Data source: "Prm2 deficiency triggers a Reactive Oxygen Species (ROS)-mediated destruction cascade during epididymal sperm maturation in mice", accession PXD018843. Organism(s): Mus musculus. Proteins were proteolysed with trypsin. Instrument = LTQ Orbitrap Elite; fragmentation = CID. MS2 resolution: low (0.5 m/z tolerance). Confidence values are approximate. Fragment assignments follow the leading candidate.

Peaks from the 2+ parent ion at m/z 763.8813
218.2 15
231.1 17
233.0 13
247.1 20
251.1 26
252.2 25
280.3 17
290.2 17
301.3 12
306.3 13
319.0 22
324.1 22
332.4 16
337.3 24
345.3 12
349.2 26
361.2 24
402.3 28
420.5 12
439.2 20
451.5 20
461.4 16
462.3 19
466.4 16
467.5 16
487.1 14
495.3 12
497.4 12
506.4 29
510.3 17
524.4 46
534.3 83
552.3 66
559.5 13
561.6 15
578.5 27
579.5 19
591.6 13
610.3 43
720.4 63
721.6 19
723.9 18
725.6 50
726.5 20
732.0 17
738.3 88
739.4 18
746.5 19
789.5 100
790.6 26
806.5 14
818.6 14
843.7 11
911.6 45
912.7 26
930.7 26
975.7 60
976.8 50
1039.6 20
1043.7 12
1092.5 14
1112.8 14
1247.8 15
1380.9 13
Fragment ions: 218.2 y(2) | 789.5 y(7) | 975.7 y(9) | 552.3 b(5) | 738.3 b(7) | 301.3 y(3)-H2O | 534.3 b(5)-H2O | 739.4 b(7) iso1 | 790.6 y(7) iso1
Plausible peptides:
#1 EDLGHGEPLLM[Oxidation]TAK 99%
Modified residues: oxidation on M11; Molecular formula: C65H107N17O23S; Mass error: +2.2 ppm; Intensity explained: 28%; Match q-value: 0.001; Protein's organism: Mus musculus